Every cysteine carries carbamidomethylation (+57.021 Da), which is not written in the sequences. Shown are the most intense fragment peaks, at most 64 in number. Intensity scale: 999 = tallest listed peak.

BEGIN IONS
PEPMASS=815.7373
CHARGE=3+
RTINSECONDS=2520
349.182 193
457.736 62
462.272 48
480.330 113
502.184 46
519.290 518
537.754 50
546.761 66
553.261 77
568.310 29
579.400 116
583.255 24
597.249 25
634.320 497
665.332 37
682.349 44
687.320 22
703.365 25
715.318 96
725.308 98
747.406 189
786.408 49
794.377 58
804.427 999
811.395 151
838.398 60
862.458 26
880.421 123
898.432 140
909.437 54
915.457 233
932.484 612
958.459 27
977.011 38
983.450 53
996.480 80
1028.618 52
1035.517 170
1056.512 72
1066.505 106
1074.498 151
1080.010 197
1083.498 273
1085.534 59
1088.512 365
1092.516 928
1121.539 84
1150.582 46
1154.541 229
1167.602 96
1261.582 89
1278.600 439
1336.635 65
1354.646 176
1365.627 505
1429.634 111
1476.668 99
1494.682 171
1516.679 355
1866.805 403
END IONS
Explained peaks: y3 = 349.182, y4 = 462.272, y5 = 519.290, y6 = 634.320, y7 = 747.406, y8 = 804.427, y9 = 932.484, y10 = 1092.516, y10^2 = 546.761, y11 = 1278.600, y12 = 1365.627, y13 = 1494.682, y17 = 1866.805, y18^2 = 983.450, y20^2 = 1088.512, b12 = 1167.602, y8-H2O = 786.408, y9-NH3 = 915.457, y9-H2O^2 = 457.736, y10-H2O = 1074.498, y10-H2O^2 = 537.754, y11-NH3 = 1261.582, y13-H2O = 1476.668, y20-NH3^2 = 1080.010, b12-NH3 = 1150.582, internal PLVGSN = 568.310
Possible peptides:
1. GLVPLVGSNNESWCQGLDGLSSR	very strong
Modified residues: only the fixed ones; Formula: C103H165N31O36S; Matched intensity: 69%; Bond coverage: 14 of 22; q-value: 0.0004; Order not shown by the fragments: G1-V3, P4-L5, G7-N10, S21-R23

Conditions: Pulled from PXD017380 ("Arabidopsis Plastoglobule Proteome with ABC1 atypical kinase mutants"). The sample was taken from Arabidopsis thaliana. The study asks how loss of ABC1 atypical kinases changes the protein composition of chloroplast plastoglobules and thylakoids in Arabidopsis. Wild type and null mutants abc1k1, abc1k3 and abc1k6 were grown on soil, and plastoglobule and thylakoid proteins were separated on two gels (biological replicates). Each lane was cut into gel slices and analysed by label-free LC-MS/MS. Sample details: strain: Col-0; time: 2.5 weeks growth; medium: soil, 16 hour photoperiod. The proteins had been digested by trypsin. The instrument used was Q Exactive.